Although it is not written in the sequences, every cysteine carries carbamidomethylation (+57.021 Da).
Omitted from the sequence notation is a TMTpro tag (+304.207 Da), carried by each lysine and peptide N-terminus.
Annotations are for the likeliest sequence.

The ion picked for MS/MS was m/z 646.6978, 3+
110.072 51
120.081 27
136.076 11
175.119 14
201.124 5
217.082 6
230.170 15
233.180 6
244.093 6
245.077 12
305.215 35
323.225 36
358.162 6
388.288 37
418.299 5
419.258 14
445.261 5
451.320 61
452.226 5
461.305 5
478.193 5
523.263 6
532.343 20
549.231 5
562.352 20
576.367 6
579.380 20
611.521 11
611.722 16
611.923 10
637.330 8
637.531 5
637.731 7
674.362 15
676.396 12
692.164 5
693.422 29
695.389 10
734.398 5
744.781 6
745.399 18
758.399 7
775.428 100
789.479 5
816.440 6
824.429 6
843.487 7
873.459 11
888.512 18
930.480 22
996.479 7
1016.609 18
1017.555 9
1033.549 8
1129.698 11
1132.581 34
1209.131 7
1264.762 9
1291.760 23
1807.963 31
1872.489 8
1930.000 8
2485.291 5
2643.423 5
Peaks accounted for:
y_1	451.320
y_2	579.380
y_3	693.422
b_1	419.258
b_2	532.343
b_4	775.428
b_5	888.512
b_6	1017.555
b_7	1132.581
y_2-NH3	562.352
y_3-NH3	676.396
y_4-NH3	789.479
y_6-NH3	1033.549
b_4-NH3	758.399
int(IED)	358.162
cleaved tag	305.215
Proposed peptides:
1. NINEIEDLNQK (prob. 0.99)
Modified residues: only the fixed ones; Molecular formula: C71[13C]14H142N18[15N]4O28; Cleavages seen: 9 of 10; Protein match: Troponin I, cardiac muscle (TNNI3, A0A9F2WJI2); Position in protein: 154-164; Protein's organism: Python bivittatus; Precursor neutral mass: 1937.072 Da; Order not shown by the fragments: N3-E4

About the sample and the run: Species of origin: Python bivittatus. Digestion was done with trypsin. Spectrometer: Q Exactive HF-X. Charge deconvolution was applied to those fragments whose charge was readable.